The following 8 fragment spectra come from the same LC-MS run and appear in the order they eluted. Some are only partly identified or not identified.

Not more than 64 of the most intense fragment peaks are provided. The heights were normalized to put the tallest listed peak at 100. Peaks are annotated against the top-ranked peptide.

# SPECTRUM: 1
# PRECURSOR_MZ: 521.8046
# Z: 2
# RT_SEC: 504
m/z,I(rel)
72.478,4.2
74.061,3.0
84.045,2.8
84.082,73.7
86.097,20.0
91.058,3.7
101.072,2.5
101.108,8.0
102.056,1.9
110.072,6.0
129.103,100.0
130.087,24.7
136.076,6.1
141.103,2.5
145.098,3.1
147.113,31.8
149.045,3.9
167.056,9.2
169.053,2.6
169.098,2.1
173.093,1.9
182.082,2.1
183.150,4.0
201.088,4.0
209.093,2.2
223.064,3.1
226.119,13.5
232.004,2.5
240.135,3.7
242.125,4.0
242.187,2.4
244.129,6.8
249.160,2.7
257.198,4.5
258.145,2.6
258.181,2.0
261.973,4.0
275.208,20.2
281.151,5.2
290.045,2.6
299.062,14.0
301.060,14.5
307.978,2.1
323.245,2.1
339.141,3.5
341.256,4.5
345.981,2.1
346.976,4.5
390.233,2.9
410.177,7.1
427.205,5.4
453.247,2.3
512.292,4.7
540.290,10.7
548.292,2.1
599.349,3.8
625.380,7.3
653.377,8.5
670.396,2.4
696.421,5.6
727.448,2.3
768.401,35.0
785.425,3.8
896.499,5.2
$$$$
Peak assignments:
mz,ion
147.113,y1 +K
275.208,y2 +K
390.233,y3 +D
242.125,b2 +(+27.99)-GR
427.205,b4 +NA
540.290,b5 +I
653.377,b6 +L
768.401,b7 +D
896.499,b8 +K
129.103,y1-H2O
130.087,y1-NH3
257.198,y2-H2O
258.181,y2-NH3
339.141,b3-NH3
410.177,b4-NH3
512.292,a5
625.380,a6
84.082,immonium K-NH3
86.097,immonium L/I
101.108,immonium K
Proposed sequence: (+27.99)-GRNAILDKK
Confidence in the match: 0.80

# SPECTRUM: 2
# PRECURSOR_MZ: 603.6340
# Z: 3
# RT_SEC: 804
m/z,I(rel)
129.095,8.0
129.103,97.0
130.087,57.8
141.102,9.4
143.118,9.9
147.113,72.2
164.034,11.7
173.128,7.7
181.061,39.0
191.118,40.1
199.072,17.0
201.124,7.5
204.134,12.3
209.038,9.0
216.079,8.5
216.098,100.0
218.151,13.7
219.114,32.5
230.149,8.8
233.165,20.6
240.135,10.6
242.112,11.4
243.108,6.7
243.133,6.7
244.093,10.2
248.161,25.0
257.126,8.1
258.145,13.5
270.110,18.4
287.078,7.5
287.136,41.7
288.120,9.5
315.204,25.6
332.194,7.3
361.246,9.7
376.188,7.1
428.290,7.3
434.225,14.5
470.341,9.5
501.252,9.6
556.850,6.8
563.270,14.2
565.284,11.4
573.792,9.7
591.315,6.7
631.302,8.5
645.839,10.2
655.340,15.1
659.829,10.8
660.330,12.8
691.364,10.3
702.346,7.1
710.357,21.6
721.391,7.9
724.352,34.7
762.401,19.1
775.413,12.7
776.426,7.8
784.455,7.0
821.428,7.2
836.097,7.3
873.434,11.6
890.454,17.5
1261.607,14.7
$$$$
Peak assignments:
mz,ion
147.113,y1 +K
434.225,y4 +SAE
563.270,y5 +E
691.364,y6 +K
762.401,y7 +A
890.454,y8 +Q
573.792,y10++ +QQ
1261.607,y11 +D
631.302,y11++
216.098,b2 +SQ
287.136,b3 +A
129.103,y1-H2O
130.087,y1-NH3
258.145,y2-H2O
873.434,y8-NH3
501.252,y9-NH3++
565.284,y10-NH3++
199.072,b2-NH3
270.110,b3-NH3
191.118,AF-CO internal
219.114,AF internal
244.093,DQ internal
257.126,QQ internal
288.120,ESA internal
376.188,FLD internal
Proposed sequence: SQAFLDQQQAKESAEK as its M+1 isotope
Confidence in the match: 0.99
Formula: C76H122N22O29; Explained intensity: 59%; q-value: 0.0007

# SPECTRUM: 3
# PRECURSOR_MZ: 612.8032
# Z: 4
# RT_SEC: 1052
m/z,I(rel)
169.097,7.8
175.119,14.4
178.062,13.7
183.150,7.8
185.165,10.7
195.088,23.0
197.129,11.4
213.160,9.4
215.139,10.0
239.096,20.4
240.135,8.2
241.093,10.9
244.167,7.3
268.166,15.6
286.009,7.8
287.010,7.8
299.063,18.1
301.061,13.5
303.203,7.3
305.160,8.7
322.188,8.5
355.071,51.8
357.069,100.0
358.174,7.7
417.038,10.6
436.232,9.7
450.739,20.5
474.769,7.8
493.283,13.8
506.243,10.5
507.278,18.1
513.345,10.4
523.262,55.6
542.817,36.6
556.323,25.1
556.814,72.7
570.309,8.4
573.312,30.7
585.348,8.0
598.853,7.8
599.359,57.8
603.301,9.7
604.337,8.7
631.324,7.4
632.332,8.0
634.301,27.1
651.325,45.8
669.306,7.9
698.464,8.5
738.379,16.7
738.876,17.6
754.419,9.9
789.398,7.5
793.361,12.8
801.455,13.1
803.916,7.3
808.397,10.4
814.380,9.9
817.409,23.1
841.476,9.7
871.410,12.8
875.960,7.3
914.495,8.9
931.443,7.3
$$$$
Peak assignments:
mz,ion
175.119,y1 +R
322.188,y2 +F
436.232,y3 +N
523.262,y4 +S
651.325,y5 +Q
814.380,y6 +Y
871.410,y7 +G
195.088,b2 +GH
793.361,b7
631.324,b12++
738.379,b14++ +VD
817.409,b16++ +TG
305.160,y2-NH3
634.301,y5-NH3
808.397,b16-H2O++
738.876,b14++ M+1
Proposed sequence: GHETRPDGRAIAVDTGYQSNFR as its M+1 isotope
Confidence in the match: 0.99
Formula: C103H159N35O35; Explained intensity: 28%; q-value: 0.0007

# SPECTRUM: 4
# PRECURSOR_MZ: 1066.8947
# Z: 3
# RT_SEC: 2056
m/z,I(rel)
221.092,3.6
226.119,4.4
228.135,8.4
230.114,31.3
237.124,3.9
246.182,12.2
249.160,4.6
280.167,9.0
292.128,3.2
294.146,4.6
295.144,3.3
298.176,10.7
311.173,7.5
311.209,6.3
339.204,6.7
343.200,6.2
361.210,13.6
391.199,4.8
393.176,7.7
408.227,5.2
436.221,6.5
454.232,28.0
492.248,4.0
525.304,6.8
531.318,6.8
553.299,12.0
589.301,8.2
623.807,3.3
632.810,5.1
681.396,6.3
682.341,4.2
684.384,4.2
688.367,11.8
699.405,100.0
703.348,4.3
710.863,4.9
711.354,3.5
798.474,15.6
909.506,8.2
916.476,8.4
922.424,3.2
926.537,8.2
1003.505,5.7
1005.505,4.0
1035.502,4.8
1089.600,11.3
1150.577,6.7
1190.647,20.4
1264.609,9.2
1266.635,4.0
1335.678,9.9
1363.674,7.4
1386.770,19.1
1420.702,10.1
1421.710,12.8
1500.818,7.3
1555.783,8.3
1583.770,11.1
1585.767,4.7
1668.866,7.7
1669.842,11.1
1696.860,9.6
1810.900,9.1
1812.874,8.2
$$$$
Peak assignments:
mz,ion
246.182,y2 +VK
361.210,y3 +D
531.318,y5 +GI
699.405,y7 +PA
798.474,y8 +V
926.537,y9 +Q
1089.600,y10 +Y
1190.647,y11 +T
1386.770,y13 +PV
1500.818,y14 +N
230.114,b2 +TQ
343.200,b3 +I
684.384,b6 +QGR
916.476,b8 +TM
1003.505,b9 +S
1150.577,b10 +F
1264.609,b11 +N
632.810,b11++
1363.674,b12 +V
682.341,b12++
1420.702,b13 +G
710.863,b13++
1583.770,b14 +Y
1696.860,b15 +I
1810.900,b16 +N
681.396,y7-H2O
909.506,y9-NH3
454.232,b4-NH3
623.807,b11-H2O++
1555.783,a14
1668.866,a15
221.092,GY internal
226.119,PAG internal
228.135,IN internal
280.167,PVT-H2O internal
298.176,PVT internal
311.173,NPV internal
339.204,PAGI internal
391.199,YIN internal
393.176,TYQ internal
492.248,VTYQ internal
553.299,PAGIDV internal
589.301,PVTYQ internal
688.367,PVTYQV internal
1421.710,b13 M+1
Proposed sequence: TQIQGRTMSFNVGYINPVTYQVPAGIDVK as its M+2 isotope
Confidence in the match: 0.99
Formula: C143H226N38O43S; Explained intensity: 84%; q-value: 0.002

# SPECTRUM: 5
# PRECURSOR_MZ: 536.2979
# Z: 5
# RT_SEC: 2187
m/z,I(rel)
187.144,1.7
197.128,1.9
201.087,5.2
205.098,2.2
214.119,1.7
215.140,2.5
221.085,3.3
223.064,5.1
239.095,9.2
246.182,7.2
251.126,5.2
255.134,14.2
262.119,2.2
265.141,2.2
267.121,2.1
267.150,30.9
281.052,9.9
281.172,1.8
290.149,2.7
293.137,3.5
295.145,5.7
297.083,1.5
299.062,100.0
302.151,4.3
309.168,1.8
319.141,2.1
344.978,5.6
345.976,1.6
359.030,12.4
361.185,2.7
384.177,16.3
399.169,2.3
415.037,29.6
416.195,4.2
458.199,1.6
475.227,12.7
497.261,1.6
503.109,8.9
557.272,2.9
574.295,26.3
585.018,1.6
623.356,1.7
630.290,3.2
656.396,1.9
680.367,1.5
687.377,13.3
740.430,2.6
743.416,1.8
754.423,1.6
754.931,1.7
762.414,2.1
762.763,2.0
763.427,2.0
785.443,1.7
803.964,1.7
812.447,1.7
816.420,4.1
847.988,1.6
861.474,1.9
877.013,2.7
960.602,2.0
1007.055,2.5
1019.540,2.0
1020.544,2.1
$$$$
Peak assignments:
mz,ion
246.182,y2 +VK
960.602,y9
656.396,y12++ +HTL
877.013,y16++
585.018,y16+++
623.356,y17+++ +D
743.416,y20+++ +FNV
762.414,y21+++ +G
295.145,b2 +FF
267.150,a2
Proposed sequence: FFPGFNVDLGRDHTLFARIAGVVK as its M+1 isotope
Confidence in the match: 0.75

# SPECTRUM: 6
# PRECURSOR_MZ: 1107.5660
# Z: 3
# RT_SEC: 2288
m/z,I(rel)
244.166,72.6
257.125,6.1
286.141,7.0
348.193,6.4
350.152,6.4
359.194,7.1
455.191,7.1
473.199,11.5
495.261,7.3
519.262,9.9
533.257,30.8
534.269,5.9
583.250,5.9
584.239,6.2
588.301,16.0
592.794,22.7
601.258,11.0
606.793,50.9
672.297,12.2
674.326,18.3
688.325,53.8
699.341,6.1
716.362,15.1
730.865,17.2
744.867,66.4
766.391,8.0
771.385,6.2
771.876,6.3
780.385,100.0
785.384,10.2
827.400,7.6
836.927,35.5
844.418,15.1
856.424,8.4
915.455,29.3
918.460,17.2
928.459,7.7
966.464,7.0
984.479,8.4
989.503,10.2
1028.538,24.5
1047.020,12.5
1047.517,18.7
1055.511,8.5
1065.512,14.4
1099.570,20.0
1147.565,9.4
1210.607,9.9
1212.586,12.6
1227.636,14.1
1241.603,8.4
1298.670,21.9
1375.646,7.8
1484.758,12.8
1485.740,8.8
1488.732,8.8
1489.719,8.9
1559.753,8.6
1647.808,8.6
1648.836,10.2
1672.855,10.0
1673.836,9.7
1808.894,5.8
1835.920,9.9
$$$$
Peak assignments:
mz,ion
244.166,y2 +PK
359.194,y3 +D
588.301,y5 +TQ
716.362,y6 +Q
844.418,y7 +Q
915.455,y8 +A
1028.538,y9 +L
1099.570,y10 +A
1227.636,y11 +Q
1298.670,y12 +A
1484.758,y13 +W
1647.808,y14 +Y
286.141,b3 +VGE
928.459,b9
1065.512,b10 +H
533.257,b10++
1212.586,b11 +F
606.793,b11++
1375.646,b12 +Y
688.325,b12++
1488.732,b13 +L
744.867,b13++
1559.753,b14 +A
780.385,b14++
1672.855,b15 +L
836.927,b15++
1835.920,b16 +Y
918.460,b16++
1047.020,b18++ +WA
699.341,y6-NH3
827.400,y7-NH3
1210.607,y11-NH3
766.391,b7-H2O
771.385,b14-H2O++
771.876,b14-NH3++
257.125,QQ internal
348.193,YLA internal
350.152,YW internal
473.199,QTQD internal
495.261,FYLA internal
534.269,ALYW internal
1047.517,b18++ M+1
Proposed sequence: VGEIDNRGSHFYLALYWAQALAQQTQDPK as its M+1 isotope
Confidence in the match: 0.99
Formula: C150H223N41O45; Explained intensity: 78%; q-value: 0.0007

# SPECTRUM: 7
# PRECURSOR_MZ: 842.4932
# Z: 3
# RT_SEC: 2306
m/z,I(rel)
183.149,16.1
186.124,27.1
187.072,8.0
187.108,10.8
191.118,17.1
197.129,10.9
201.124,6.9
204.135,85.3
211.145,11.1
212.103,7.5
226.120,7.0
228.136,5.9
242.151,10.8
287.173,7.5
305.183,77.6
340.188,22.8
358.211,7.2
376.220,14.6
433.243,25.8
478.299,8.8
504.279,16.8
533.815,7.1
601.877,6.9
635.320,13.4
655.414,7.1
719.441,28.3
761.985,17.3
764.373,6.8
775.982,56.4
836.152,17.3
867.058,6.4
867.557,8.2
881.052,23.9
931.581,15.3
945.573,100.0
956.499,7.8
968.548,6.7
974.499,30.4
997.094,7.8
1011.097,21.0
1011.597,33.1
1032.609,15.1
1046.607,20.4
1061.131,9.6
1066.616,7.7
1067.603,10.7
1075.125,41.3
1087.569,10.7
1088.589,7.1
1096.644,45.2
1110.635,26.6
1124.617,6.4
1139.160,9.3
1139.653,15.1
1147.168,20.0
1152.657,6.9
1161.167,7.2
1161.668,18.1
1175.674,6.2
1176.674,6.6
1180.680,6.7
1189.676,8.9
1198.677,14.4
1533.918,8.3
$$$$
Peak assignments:
mz,ion
204.135,y2 +GK
305.183,y3 +T
376.220,y4 +A
433.243,y5 +G
504.279,y6 +A
635.320,y7 +M
974.499,y10 +PLE
478.299,b8++
655.414,b11++ +QII
719.441,b12++ +Q
775.982,b13++ +L
881.052,b15++ +PL
945.573,b16++ +E
1011.097,b17++ +M
1046.607,b18++ +A
1075.125,b19++ +G
1110.635,b20++ +A
1161.167,b21++ +T
1189.676,b22++ +G
186.124,y2-H2O
187.108,y2-NH3
287.173,y3-H2O
358.211,y4-H2O
956.499,y10-H2O
1096.644,y20-NH3++
1066.616,b9-NH3
533.815,b9-NH3++
1533.918,b13-NH3
1152.657,b21-NH3++
1180.680,b22-H2O++
191.118,a2
836.152,p-H2O+++
183.149,LP-CO internal
211.145,LP internal
242.151,QI internal
340.188,PLE internal
1011.597,b17++ M+1
1161.668,b21++ M+1
Proposed sequence: AFPRLTLRQIIQLPLEMAGATGK as its M+1 isotope
Confidence in the match: 0.99
Formula: C114H194N32O30S; Explained intensity: 78%; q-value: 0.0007

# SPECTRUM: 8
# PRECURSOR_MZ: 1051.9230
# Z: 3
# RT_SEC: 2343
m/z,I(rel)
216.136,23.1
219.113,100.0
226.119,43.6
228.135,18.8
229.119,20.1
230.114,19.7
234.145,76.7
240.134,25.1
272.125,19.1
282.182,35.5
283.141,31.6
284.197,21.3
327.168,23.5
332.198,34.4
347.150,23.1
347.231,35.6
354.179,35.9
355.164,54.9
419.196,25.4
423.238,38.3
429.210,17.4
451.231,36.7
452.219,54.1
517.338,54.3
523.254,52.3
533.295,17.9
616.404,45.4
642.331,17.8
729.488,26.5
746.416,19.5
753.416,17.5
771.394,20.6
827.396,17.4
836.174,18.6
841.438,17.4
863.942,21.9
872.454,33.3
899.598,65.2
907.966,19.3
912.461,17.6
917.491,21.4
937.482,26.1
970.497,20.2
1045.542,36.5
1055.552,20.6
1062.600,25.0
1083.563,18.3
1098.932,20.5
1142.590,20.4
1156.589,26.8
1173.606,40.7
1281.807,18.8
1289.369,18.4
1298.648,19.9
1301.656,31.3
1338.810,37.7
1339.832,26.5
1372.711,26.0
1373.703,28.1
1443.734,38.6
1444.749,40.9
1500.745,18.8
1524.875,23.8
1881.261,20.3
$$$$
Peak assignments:
mz,ion
234.145,y2 +SK
347.231,y3 +L
517.338,y5 +GL
616.404,y6 +V
729.488,y7 +L
899.598,y9 +GL
1281.807,y12 +PWV
1338.810,y13 +G
1524.875,y15 +DA
219.113,b2 +FA
332.198,b3 +L
917.491,b9
1045.542,b11 +GA
1173.606,b12 +Q
1301.656,b13 +Q
1372.711,b14 +A
1443.734,b15 +A
1500.745,b16 +G
872.454,b18++ +KD
907.966,b19++ +A
216.136,y2-H2O
642.331,b7-H2O
1156.589,b12-NH3
863.942,b18-NH3++
226.119,AGP internal
230.114,GAT internal
284.197,GLL internal
1373.703,b14 M+1
1444.749,b15 M+1
Proposed sequence: FALAEGATRGAQQAAGKDAGPWVGLLVGLLSK as its M+1 isotope
Confidence in the match: 0.99
Formula: C142H230N40O41; Explained intensity: 53%; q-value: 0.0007

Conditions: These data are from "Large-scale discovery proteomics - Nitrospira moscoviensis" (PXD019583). In terms of species, the sample is from Nitrospira moscoviensis. Sample conditions: strain: M-1; genome: NZ_CP011801.1; material: cells; medium: NOB mineral salts medium with nitrite; setting: membrane bioreactor, steady state; extract: membrane protein fraction (DDM solubilised). The enzyme used for digestion was trypsin. Mass spectrometer used: Q Exactive.